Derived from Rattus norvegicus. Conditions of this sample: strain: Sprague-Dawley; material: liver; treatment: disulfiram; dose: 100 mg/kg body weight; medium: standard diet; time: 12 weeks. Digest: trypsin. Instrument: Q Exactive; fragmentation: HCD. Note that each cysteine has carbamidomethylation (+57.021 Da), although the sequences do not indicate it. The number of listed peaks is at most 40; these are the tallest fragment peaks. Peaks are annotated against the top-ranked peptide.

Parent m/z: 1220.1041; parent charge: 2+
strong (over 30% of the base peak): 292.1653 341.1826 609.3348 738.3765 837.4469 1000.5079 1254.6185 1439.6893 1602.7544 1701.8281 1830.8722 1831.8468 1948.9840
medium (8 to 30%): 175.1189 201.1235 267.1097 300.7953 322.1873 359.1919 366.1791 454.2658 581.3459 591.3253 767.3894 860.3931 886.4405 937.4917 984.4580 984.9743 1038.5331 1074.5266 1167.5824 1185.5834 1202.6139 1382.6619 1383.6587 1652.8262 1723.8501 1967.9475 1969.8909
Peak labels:
  175.1189 y(1)
  322.1873 y(2)
  767.3894 y(6)
  937.4917 y(8)
  1038.5331 y(9)
  1167.5824 y(10)
  1254.6185 y(11)
  1382.6619 y(12)
  1439.6893 y(13)
  1602.7544 y(14)
  1701.8281 y(15)
  1830.8722 y(16)
  984.4580 y(17)²⁺
  359.1919 b(4)
  609.3348 b(6)
  738.3765 b(7)
  837.4469 b(8)
  1000.5079 b(9)
  1185.5834 b(11)
  341.1826 b(4)-H2O
  454.2658 b(5)-H2O
  591.3253 b(6)-H2O
  1383.6587 b(13)-H2O
  201.1235 internal LS
  267.1097 internal HE
  366.1791 internal HEV
Candidates, best first:
1) TGLSIHEVYGQSETGITCAIFR (confident)
Formula: C106H167N29O35S; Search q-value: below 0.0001; Protein match: medium-chain acyl-CoA ligase (Acsm1, A0A0G2K125); Residues: 439-460; Taxon: Rattus norvegicus; Neutral mass: 2438.194 Da